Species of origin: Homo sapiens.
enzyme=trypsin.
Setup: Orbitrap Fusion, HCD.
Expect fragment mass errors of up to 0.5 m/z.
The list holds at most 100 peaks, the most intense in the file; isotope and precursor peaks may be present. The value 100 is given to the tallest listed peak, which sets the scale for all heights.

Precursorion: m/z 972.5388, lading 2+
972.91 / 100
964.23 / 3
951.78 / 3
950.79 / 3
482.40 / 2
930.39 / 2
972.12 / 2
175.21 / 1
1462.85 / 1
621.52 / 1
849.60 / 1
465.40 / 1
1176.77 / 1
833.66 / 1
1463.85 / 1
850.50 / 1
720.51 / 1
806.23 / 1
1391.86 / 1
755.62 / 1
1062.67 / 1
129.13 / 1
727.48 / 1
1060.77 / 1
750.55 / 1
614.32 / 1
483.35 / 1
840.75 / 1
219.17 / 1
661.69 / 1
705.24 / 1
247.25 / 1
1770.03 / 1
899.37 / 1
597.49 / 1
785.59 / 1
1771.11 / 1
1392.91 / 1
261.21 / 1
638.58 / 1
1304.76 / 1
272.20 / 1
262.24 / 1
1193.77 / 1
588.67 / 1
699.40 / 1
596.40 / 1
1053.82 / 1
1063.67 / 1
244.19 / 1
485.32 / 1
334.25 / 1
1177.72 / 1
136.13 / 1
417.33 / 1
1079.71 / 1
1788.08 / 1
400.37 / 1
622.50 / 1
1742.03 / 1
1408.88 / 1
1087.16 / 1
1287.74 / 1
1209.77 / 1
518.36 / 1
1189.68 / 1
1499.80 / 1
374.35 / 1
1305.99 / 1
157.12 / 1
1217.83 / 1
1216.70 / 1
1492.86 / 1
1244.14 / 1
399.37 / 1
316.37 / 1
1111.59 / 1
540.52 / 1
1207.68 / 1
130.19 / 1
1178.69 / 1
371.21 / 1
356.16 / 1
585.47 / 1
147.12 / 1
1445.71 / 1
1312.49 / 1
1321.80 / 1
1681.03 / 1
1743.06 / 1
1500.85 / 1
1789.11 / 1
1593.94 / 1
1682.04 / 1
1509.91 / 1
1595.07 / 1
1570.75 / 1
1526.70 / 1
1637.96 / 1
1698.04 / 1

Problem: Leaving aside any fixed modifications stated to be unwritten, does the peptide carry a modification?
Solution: Negative.

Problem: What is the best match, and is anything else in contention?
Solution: FVSTTSQNTQLVRPPIR
Conf.: 99%

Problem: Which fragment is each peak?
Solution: 157.12 y1-H2O+ | 175.21 y1+ | 219.17 a2+ | 247.25 b2+ | 316.37 b3-H2O+ | 334.25 b3+ | 417.33 b4-H2O+ | 465.40 y4-NH3+ | 482.40 y4+ | 483.35 y4+ isotope | 518.36 b5-H2O+ | 540.52 y9++ | 597.49 y10++ | 621.52 y5-NH3+ | 622.50 y5-NH3+ isotope | 638.58 y5+ | 661.69 y11++ | 705.24 y12++ | 720.51 y6-NH3+ | 755.62 y13++ | 806.23 y14++ | 833.66 y7-NH3+ | 840.75 y15-H2O++ | 849.60 y15++ | 899.37 y16++ | 1062.67 y9-NH3+ | 1063.67 y9-NH3+ isotope | 1079.71 y9+ | 1176.77 y10-NH3+ | 1177.72 y10-NH3+ isotope | 1189.68 b11-H2O+ | 1193.77 y10+ | 1207.68 b11+ | 1304.76 y11-NH3+ | 1321.80 y11+ | 1391.86 y12-NH3+ | 1392.91 y12-NH3+ isotope | 1408.88 y12+ | 1445.71 b13-NH3+ | 1462.85 b13+ | 1463.85 b13+ isotope | 1492.86 y13-NH3+ | 1509.91 y13+ | 1593.94 y14-NH3+ | 1595.07 y14-NH3+ isotope | 1681.03 y15-NH3+ | 1682.04 y15-NH3+ isotope | 1698.04 y15+ | 1742.03 a16+ | 1770.03 b16+ | 1771.11 b16+ isotope

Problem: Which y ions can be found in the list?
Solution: y1, y4, y5, y9, y10, y11, y12, y13, y14, y15 and y16.

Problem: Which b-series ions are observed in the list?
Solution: b2, b3, b11, b13 and b16.